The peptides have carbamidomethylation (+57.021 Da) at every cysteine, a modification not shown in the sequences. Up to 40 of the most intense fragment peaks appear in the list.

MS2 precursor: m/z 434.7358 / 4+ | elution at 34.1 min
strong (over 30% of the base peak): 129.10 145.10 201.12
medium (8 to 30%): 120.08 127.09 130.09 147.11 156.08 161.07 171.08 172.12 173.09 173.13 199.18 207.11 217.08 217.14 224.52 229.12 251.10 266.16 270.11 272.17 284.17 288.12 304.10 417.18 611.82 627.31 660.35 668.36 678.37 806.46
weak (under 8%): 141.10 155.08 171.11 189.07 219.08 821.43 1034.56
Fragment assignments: 147.11 (y1 +K); 284.17 (y2 +H); 678.37 (y6); 806.46 (y7 +K); 1034.56 (y9 +DI); 611.82 (y11(2+) +GM); 668.36 (y12(2+) +L); 173.09 (b2 +AT); 288.12 (b3 +D); 129.10 (y1-H2O); 130.09 (y1-NH3); 266.16 (y2-H2O); 660.35 (y6-H2O); 155.08 (b2-H2O); 270.11 (b3-H2O); 145.10 (a2); 304.10 (int(GMD)); 417.18 (int(LGMD))
Peptide: ATDILGMDIKGHTVHK
P(correct): 99%
PTMs: none | Monoisotopic mass: 1734.9087 Da | Precursor error: +3.1 ppm | Share of listed intensity explained: 50% | Measured neutral mass: 1734.914 Da

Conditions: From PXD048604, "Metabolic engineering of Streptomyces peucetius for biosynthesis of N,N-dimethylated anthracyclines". Sample organism: Streptomyces peucetius subsp. caesius. The digesting enzyme was trypsin. The spectra come from Q Exactive HF, and fragmentation was by HCD.